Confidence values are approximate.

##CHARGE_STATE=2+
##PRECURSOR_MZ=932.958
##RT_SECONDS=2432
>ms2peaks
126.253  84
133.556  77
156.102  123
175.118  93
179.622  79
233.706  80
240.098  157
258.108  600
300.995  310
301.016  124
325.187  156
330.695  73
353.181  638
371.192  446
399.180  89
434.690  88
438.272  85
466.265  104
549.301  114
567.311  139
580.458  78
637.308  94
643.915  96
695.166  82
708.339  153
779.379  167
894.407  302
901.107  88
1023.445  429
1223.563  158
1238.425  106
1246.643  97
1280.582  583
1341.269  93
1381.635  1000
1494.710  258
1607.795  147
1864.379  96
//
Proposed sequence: EQLITGK(lac)EDAANNYAR
Estimated probability: 0.90
Modified residues: lactylation on K7
Monoisotopic mass: 1863.8963 Da
Explained intensity: 71%
Backbone bonds with an ion: 11 of 15
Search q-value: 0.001
Termini: one end was not made by the enzyme
Annotated peaks:
175.118: y1
240.098: b2-H2O
258.108: b2
353.181: b3-H2O
371.192: b3
466.265: b4-H2O
567.311: b5-H2O
637.308: y5
708.339: y6
779.379: y7
894.407: y8
1023.445: y9
1223.563: y10
1280.582: y11
1381.635: y12
1494.710: y13
1607.795: y14

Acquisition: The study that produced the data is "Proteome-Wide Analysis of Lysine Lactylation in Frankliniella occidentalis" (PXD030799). Sample from Frankliniella sp. BIOUG14947-G11. Recorded for this sample: material: whole insect; extract: anti-lactyllysine immunoaffinity enrichment. Protease used: trypsin. Fragment spectra were generated by HCD and measured on Q Exactive HF.